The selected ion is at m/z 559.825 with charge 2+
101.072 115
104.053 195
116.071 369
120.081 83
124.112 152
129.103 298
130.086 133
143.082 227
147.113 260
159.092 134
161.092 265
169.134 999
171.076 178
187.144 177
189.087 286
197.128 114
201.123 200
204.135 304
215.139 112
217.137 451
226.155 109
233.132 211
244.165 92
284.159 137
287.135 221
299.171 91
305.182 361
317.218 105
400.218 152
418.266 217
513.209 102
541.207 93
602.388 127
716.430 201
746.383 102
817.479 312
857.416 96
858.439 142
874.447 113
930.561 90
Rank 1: STLTNALIGTK [99%]
PTMs: none; Explained intensity: 41%; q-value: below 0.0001; From protein: GTPase Era (era, Q7WD33); Protein positions: 22-32; Organism: Bordetella bronchiseptica
Fragment ions:
  129.10 y1-H2O
  130.09 y1-NH3
  147.11 y1
  161.09 a2
  171.08 b2-H2O
  189.09 b2
  284.16 b3-H2O
  287.14 internal TNA
  299.17 internal NAL
  305.18 y3
  400.22 internal LTNA
  418.27 y4
  602.39 y6
  716.43 y7
  817.48 y8
  930.56 y9

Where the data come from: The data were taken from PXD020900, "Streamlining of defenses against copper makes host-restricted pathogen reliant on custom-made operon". Source species: Bordetella bronchiseptica. Sample details: material: cells; medium: Stainer-Scholte medium. Protease: trypsin. Source instrument: Q Exactive.